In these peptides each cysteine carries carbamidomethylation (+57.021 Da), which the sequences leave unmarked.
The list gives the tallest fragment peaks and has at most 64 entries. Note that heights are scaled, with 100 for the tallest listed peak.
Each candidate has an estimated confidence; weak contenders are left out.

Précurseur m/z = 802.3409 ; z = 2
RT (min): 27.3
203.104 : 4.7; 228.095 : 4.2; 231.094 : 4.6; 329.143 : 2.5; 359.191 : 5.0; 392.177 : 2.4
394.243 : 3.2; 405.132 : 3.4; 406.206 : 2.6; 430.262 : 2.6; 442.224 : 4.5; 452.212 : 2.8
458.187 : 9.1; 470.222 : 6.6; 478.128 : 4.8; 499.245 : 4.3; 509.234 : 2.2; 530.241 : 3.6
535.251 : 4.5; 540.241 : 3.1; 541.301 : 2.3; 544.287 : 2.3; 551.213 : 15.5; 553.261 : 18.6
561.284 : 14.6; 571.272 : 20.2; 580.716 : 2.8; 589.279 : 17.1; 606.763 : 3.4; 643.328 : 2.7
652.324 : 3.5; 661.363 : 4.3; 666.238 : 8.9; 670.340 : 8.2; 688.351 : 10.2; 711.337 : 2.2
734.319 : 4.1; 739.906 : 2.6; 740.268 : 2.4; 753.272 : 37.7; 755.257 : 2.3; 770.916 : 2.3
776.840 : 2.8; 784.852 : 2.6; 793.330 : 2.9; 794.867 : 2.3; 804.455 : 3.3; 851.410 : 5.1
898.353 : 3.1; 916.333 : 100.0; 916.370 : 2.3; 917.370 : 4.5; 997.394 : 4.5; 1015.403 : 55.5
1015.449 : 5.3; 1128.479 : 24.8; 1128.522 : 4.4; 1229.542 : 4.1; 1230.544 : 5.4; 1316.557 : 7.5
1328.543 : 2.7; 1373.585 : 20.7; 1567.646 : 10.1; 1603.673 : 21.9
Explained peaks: 551.21 (y_4), 666.24 (y_5 +D), 753.27 (y_6 +S), 916.33 (y_7 +Y), 1015.40 (y_8 +V), 1128.48 (y_9 +L), 1229.54 (y_10 +T), 1316.56 (y_11 +S), 1373.59 (y_12 +G), 231.09 (b_2 +TE), 589.28 (b_6), 688.35 (b_7 +V), 851.41 (b_8 +Y), 1328.54 (b_12), 997.39 (y_8-18), 606.76 (y_10-17^2), 458.19 (b_5-18), 571.27 (b_6-18), 670.34 (b_7-18), 203.10 (a_2), 561.28 (a_6), 793.33 (precursor-18^2), 1603.67 (precursor), 359.19 (GSTL internal), 1230.54 (y_10 iso1)
Top candidate: TEGSTLVYSDCDEK - 0.99
Modifications: only the fixed ones
Explained intensity: 73%
Bond coverage: 10 of 13
Observed mass: 1602.667 Da

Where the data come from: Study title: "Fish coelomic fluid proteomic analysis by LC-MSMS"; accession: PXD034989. Digestion enzyme: trypsin. Acquired on timsTOF Pro.